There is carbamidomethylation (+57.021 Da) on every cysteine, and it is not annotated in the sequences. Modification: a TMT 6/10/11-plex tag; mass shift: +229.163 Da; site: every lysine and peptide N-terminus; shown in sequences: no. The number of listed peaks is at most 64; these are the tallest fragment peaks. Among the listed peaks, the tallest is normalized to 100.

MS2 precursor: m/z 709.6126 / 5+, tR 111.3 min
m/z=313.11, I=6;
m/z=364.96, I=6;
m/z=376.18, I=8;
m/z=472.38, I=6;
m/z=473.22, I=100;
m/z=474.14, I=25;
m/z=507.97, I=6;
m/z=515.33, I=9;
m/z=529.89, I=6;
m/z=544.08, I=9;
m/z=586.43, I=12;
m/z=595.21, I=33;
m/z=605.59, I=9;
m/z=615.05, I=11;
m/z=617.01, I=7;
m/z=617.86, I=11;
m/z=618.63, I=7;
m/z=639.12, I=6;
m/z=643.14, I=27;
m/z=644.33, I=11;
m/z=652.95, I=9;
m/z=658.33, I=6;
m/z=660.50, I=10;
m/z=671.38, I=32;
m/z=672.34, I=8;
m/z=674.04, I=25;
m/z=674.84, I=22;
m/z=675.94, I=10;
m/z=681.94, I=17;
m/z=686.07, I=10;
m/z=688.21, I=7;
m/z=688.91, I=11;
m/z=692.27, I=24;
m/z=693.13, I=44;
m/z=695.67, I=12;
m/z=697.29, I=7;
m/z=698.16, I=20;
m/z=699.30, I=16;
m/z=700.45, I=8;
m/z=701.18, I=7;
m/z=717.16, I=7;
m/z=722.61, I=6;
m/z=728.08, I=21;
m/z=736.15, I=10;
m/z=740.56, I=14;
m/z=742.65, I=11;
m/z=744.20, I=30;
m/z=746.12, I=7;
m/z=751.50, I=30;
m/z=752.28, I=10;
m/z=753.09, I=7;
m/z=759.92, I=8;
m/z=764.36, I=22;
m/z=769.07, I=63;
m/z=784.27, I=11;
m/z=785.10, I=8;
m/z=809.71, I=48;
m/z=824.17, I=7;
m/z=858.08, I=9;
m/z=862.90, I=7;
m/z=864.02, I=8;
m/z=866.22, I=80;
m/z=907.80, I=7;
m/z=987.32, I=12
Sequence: FGPSQTPAAFLSALLPSQPPPVAVNALGLPK 90%
Mods: only the fixed ones | Chemical formula: C161[13C]8H269N37[15N]2O43 | Calculated mass: 3543.0271 Da | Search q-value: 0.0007 | Source protein: Palladin (Palld, Q9ET54) | Species: Mus musculus | Observed mass: 3543.027 Da | Residues whose order the peaks leave open: F1-L15, P16-Q18, P19-G28
Ion assignments: y1 (376.18); y2 (473.22); y2 M+1 (474.14); y3 (586.43); y13 2+ (751.50); b15 2+ (866.22); y16 2+ (907.80)

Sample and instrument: Sample origin: Mus musculus. Protease: trypsin. Fragmentation method: CID. Low-resolution MS/MS; allow 0.5 m/z on fragment masses.